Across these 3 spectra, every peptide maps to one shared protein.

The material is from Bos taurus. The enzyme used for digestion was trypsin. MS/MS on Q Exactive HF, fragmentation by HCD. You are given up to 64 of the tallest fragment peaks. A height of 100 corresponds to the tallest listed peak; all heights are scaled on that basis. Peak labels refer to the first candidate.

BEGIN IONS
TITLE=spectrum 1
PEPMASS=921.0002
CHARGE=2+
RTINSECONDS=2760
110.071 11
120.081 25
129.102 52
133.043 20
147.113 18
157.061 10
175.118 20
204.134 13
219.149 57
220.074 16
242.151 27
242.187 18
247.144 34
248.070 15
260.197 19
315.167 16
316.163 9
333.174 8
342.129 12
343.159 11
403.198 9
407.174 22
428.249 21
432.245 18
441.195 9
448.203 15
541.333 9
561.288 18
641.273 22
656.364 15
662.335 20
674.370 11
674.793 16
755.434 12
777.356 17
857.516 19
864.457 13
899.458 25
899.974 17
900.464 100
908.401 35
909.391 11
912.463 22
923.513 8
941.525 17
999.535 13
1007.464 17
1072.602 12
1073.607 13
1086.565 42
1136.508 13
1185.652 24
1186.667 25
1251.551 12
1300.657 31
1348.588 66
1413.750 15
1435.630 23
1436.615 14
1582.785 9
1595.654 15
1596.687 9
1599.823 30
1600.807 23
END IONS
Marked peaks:
ion	m/z
y1	147.113
y2	260.197
y4	432.245
y5	561.288
y6	674.370
y8	900.464
y9	999.535
y10	1086.565
y11	1185.652
y12	1300.657
y13	1413.750
y15	1599.823
y16²⁺	864.457
b2	242.187
b4	428.249
b5	541.333
b6	656.364
b7	755.434
b9	941.525
y1-H2O	129.102
y15-NH3	1582.785
b9-H2O	923.513
internal KGE	315.167
internal PELEGD	641.273
Candidates, best first:
1. LKGEIDVSVPELEGDLK, probability 0.99

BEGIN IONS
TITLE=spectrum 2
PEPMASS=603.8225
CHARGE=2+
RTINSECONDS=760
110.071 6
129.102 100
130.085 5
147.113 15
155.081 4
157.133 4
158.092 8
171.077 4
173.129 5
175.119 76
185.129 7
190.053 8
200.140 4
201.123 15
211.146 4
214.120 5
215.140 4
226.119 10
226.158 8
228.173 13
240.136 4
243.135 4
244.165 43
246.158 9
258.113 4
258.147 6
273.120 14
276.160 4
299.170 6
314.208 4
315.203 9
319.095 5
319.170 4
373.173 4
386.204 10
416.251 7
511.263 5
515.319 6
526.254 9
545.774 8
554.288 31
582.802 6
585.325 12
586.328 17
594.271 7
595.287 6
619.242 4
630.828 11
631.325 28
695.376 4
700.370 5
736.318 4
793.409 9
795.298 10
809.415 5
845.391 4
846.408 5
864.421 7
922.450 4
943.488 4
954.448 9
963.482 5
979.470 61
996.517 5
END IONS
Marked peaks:
ion	m/z
y1	147.113
y2	244.165
y3	315.203
y4	416.251
y5	515.319
y7	793.409
y8	922.450
y9	979.470
y10²⁺	554.288
b2	228.173
b9	963.482
y1-H2O	129.102
y1-NH3	130.085
y10-NH3²⁺	545.774
b2-NH3	211.146
Candidates, best first:
1. VKGEYDVTAPK, probability 0.99

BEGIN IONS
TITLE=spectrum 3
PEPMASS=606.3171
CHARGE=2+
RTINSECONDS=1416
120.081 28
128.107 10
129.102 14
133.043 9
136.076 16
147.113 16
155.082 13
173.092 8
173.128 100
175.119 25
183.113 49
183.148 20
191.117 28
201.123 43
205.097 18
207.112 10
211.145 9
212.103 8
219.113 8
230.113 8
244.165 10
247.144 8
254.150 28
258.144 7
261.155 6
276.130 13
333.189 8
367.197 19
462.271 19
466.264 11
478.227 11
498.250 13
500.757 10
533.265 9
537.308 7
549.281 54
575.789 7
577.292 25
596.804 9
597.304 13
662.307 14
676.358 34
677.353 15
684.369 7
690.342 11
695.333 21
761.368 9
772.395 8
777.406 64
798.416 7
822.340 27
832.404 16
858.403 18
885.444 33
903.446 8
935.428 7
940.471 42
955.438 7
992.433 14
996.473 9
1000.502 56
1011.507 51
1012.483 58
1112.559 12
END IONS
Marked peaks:
ion	m/z
y1	175.119
y4	462.271
y5	577.292
y6	676.358
y7	777.406
y8	940.471
y9	1011.507
y10	1112.559
b2	201.123
b2-H2O	183.113
b3-H2O	254.150
a2	173.128
a3	244.165
prec-H2O²⁺	597.304
internal TA-H2O	155.082
internal TA	173.092
Imm-Y	136.076
Candidates, best first:
1. VTAYTVDVTSR, probability 0.99
Further peaks fit a co-eluting peptide: FGALC[Carbamidomethyl]EAETGR (2+), giving b2 205.097, y3 333.189, y5 533.265, y6 662.307, y7 822.340, y8 935.428

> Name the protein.
AHNAK nucleoprotein (AHNAK, A0A3Q1NE82).